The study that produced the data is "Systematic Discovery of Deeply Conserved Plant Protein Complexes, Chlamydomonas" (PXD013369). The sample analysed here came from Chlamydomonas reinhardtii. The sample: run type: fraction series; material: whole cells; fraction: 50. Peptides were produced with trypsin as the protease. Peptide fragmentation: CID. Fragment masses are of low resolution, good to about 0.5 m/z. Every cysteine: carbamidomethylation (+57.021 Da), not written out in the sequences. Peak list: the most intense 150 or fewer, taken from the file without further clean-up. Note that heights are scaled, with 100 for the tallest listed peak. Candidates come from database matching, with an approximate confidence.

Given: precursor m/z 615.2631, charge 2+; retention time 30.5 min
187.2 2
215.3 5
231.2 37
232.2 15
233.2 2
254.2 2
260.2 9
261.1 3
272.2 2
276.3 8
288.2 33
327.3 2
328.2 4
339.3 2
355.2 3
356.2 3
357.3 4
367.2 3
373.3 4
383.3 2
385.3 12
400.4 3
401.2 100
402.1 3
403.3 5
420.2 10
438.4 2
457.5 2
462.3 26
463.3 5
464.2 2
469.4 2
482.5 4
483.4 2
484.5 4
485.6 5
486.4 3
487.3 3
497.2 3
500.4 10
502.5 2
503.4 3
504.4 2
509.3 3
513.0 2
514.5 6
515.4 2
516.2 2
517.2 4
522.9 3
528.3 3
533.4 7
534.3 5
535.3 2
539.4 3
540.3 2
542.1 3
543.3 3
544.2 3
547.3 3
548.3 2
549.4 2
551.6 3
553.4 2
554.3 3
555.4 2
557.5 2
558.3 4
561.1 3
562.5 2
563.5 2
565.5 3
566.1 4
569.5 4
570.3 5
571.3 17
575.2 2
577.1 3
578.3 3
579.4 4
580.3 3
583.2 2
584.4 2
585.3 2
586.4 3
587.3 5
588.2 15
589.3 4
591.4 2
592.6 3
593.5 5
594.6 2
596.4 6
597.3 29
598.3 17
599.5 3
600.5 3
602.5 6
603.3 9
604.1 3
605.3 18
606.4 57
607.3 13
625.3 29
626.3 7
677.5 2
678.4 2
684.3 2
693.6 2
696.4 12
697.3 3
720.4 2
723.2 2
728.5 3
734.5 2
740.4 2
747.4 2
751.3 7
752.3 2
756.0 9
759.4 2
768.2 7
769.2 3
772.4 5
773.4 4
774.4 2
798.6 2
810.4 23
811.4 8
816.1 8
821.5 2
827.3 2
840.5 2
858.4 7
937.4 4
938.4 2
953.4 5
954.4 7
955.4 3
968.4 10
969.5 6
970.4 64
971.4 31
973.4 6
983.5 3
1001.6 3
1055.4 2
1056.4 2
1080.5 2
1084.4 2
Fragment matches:
260.2 b2
276.3 y2
420.2 b3
462.3 y3
463.3 y3 13C
516.2 b4-H2O
517.2 b4-NH3
587.3 b5-H2O
588.2 b5-NH3
589.3 b5-NH3 13C
605.3 b5
606.4 p-H2O^2
625.3 y4
626.3 y4 13C
696.4 y5
697.3 y5 13C
751.3 b6-NH3
752.3 b6-NH3 13C
768.2 b6
769.2 b6 13C
810.4 y6
811.4 y6 13C
937.4 b7-NH3
938.4 b7-NH3 13C
953.4 y7-NH3
954.4 b7
955.4 b7 13C
970.4 y7
971.4 y7 13C
1055.4 b8
1056.4 b8 13C
Sequence: CVCNAYWTR
Match confidence: 99%
PTMs: only the fixed ones
Elemental formula: C52H76N16O15S2
Precursor error: -0.1 ppm
Neutral mass: 1228.512 Da